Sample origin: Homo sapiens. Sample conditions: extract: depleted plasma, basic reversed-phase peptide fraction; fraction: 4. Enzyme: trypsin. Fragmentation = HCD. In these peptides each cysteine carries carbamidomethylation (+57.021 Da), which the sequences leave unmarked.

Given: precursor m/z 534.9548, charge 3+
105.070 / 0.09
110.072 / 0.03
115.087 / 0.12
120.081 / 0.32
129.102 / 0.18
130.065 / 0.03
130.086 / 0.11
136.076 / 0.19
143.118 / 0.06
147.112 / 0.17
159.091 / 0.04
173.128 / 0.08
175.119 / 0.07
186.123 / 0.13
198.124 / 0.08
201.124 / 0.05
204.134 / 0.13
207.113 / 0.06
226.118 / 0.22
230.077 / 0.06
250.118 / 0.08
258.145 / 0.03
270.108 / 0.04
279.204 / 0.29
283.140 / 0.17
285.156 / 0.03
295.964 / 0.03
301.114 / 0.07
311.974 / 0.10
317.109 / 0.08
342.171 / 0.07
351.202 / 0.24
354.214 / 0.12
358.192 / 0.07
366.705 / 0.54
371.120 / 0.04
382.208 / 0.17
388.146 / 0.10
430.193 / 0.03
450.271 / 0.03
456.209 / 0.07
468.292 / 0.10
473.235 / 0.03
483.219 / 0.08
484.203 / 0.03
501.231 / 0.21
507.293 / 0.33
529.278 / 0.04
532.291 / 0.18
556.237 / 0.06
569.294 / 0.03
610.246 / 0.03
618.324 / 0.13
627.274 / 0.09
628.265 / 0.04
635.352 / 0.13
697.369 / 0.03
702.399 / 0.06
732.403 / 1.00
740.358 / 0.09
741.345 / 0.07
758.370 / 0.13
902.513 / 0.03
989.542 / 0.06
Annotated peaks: 732.403: y7; 366.705: y7(2+); 507.293: y5; 120.081: imm F; 351.202: y3; 226.118: PQ internal; 501.231: b5; 129.102: y1-18; 283.140: PQG internal; 382.208: PQGV internal; 147.112: y1; 186.123: y2-18; 758.370: b8; 618.324: y6-17; 635.352: y6; 204.134: y2; 130.086: y1-17; 388.146: SN[+0.9840]NA internal; 740.358: b8-18; 483.219: b5-18; 317.109: SN[+0.9840]N internal; 198.124: PQ-28 internal; 173.128: a2; 358.192: y7-17(2+); 301.114: N[+0.9840]NA internal; 741.345: b8-17; 989.542: y10; 230.077: N[+0.9840]N internal; 201.124: b2; 529.278: precursor-17(3+); 902.513: y9; 285.156: QGV internal; 430.193: b4; 484.203: b5-17; 473.235: a5; 258.145: LSG internal; 450.271: y4
Best hit: LSN[+0.9840]NALSGLPQGVFGK
Estimated confidence: weak, 60%
Close rivals: LSNN[+0.9840]ALSGLPQGVFGK [very weak, 35%]
Organism: Homo sapiens
Measured neutral mass: 1601.843 Da